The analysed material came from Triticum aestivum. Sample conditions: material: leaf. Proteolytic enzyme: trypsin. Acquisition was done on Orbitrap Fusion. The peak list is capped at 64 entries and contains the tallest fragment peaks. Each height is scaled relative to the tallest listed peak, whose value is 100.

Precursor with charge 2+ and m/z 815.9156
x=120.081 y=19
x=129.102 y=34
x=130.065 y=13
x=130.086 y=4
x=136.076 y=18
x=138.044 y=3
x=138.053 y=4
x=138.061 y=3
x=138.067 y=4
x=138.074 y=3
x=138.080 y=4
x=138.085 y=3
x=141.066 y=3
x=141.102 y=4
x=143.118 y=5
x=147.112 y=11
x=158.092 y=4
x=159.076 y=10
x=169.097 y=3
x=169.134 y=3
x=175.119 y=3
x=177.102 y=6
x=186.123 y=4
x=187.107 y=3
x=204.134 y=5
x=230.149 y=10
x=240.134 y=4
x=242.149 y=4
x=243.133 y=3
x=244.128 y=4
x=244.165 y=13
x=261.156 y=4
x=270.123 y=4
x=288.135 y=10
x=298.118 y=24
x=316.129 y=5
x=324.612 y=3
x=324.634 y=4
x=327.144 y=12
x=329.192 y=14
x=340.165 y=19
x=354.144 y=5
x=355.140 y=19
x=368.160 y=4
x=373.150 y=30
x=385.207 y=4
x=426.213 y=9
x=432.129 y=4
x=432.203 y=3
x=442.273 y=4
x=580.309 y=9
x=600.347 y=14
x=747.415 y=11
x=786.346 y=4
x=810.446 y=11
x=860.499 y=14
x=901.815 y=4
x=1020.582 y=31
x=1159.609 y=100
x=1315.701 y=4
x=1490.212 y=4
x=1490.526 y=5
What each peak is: y1 = 175.12, y3 = 329.19, y4 = 442.27, y6 = 600.35, y7 = 747.42, y8 = 860.50, y11 = 1159.61, y11²⁺ = 580.31, y13 = 1315.70, b2 = 316.13, b3 = 373.15, y1-NH3 = 158.09, b2-H2O = 298.12, b3-H2O = 355.14, a2 = 288.14, internal GT-H2O = 141.07, internal GT = 159.08, imm F = 120.08
ID: EWGVPSDLFGTLPGR, very strong
PTMs: none
Elemental formula: C75H111N19O22
Monoisotopic mass: 1629.8151 Da
Matched intensity: 49%
Bonds covered: 9 of 14
Species: Triticum aestivum